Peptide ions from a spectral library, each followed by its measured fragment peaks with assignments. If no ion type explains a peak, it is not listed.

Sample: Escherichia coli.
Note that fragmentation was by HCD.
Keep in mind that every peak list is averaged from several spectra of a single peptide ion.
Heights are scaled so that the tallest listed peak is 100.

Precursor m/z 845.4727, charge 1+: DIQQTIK
    84.045,14 [Q-17 immonium]
    86.097,24 [L/I immonium]
    101.071,100 [Q immonium]
    129.102,28 [y1-18]
    147.113,43 [y1]
    201.124,52 [a2]
    229.118,43 [b2]
    230.113,10 [QT internal]
    257.124,65 [QQ internal]
    260.197,13 [y2]
    357.177,69 [b3]
    361.244,55 [y3]
    472.276,14 [y4-17]
    485.235,13 [b4]
    489.301,19 [y4]
    568.273,73 [b5-18]
    586.283,45 [b5]
    617.359,14 [y5]
Chance of being right: 0.99

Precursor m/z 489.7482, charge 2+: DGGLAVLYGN
    72.082,77 [V immonium]
    86.097,100 [L/I immonium]
    87.056,11 [N immonium]
    88.040,4 [a1]
    133.061,49 [y1]
    136.076,44 [Y immonium]
    145.061,4 [a2]
    173.056,39 [b2]
    185.165,4 [VL-28 internal]
    190.082,34 [y2]
    213.160,4 [VL internal]
    221.092,7 [YG internal]
    228.134,9 [GGL internal]
    230.077,20 [b3]
    242.150,3 [GLA internal]
    249.160,21 [LY-28 internal]
    277.155,12 [LY internal]
    299.172,8 [GGLA internal]
    315.166,7 [a4]
    334.177,5 [LYG internal]
    336.119,3 [y3-17]
    343.161,13 [b4]
    353.145,13 [y3]
    386.203,5 [a5]
    396.187,5 [b5-18]
    414.198,18 [b5]
    466.229,4 [y4]
    485.272,3 [a6]
    513.266,6 [b6]
Chance of being right: 0.99

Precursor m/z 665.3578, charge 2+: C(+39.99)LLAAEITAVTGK
    102.055,32 [E immonium]
    129.103,85 [y1-18]
    130.087,38 [y1-17]
    147.113,56 [y1]
    186.124,36 [y2-18]
    204.135,20 [y2]
    305.183,54 [y3]
    370.179,100 [b3]
    404.255,27 [y4]
    441.216,39 [b4]
    576.336,34 [y6]
    689.419,18 [y7]
Chance of being right: 0.99